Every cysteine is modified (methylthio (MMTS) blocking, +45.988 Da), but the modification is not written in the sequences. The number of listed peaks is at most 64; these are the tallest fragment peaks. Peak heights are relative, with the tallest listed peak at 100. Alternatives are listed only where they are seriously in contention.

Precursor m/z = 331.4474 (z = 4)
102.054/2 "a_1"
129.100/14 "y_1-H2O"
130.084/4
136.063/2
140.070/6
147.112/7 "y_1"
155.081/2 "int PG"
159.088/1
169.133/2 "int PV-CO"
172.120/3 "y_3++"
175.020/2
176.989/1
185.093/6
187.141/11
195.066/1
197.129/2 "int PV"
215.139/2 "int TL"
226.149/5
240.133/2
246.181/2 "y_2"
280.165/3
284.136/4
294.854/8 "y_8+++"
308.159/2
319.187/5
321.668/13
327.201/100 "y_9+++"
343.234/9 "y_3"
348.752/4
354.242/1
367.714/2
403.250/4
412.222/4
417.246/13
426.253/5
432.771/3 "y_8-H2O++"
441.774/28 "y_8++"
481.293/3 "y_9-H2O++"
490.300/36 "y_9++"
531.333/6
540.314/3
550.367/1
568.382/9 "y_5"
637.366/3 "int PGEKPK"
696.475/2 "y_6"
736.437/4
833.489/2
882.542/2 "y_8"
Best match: ETLPGEKPKPVK (0.99)
Modified residues: none
Molecular formula: C60H103N15O18
Monoisotopic mass: 1321.7606 Da
Intensity explained: 67%
Backbone bonds with an ion: 7 of 11
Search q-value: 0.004
Order taken from the database: E1-L3, G5-E6, P8-K9

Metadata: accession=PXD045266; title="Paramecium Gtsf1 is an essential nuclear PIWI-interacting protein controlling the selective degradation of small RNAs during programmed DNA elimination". The sample derives from Paramecium triaurelia. Sample details: strain: 51; material: whole cells; time: about 1.5 h before onset of autogamy; extract: anti-FLAG immunoprecipitation. Enzyme used for proteolysis: trypsin. Instrument for these spectra: LTQ Orbitrap Elite.